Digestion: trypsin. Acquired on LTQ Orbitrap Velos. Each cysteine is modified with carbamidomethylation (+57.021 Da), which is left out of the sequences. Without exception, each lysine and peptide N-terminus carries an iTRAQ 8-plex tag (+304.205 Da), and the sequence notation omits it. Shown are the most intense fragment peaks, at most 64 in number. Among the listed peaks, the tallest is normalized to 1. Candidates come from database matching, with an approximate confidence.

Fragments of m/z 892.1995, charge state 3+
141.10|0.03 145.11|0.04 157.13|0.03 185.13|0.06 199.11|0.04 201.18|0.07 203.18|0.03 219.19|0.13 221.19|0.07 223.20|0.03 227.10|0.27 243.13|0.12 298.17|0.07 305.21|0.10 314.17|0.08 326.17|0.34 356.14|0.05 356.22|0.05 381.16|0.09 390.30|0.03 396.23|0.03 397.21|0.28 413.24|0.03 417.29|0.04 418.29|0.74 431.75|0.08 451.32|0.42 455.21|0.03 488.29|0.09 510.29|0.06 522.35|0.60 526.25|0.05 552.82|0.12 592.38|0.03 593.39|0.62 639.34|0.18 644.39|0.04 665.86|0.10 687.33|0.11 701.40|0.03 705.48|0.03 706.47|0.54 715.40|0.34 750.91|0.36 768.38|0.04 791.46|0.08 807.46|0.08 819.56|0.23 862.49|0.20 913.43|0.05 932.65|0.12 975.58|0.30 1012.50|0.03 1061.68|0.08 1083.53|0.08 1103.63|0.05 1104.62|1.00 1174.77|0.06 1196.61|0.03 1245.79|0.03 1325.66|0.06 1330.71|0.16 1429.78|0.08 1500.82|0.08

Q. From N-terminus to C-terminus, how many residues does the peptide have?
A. Its length is 19 residues.

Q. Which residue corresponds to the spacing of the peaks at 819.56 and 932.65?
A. Here the gap is 113.09, a match for leucine or isoleucine (L/I) with its residue mass of 113.08.

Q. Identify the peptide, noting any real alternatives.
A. IPEFAIEPEVALELLIAAK - confident, 99%

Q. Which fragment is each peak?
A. b7 = 1104.62, b1 = 418.29, y3 = 593.39, y2 = 522.35, y4 = 706.47, y1 = 451.32, int PEV = 326.17, b6 = 975.58, int PEVA = 397.21, int PE = 227.10, y5 = 819.56, b5 = 862.49, int PEVALE = 639.34, b9 = 1330.71, int IE = 243.13, y6 = 932.65, int PEFAIE = 687.33, tag ion = 305.21, b10 = 1429.78, b11 = 1500.82, b4 = 791.46, y7 = 1061.68, int AIE = 314.17, int AI = 185.13, y8 = 1174.77, int PEVAL = 510.29, int LEL = 356.22, int EPE = 356.14, int PE-CO = 199.11, b3 = 644.39, int EPEV = 455.21, int AI-CO = 157.13, int EVAL = 413.24, y9 = 1245.79, a1 = 390.30

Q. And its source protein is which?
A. Elongin-C (PTTT1_LOCUS2970, A0A8J9X0Z1), residues 80 to 98.

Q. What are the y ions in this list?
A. y1, y2, y3, y4, y5, y6, y7, y8 and y9.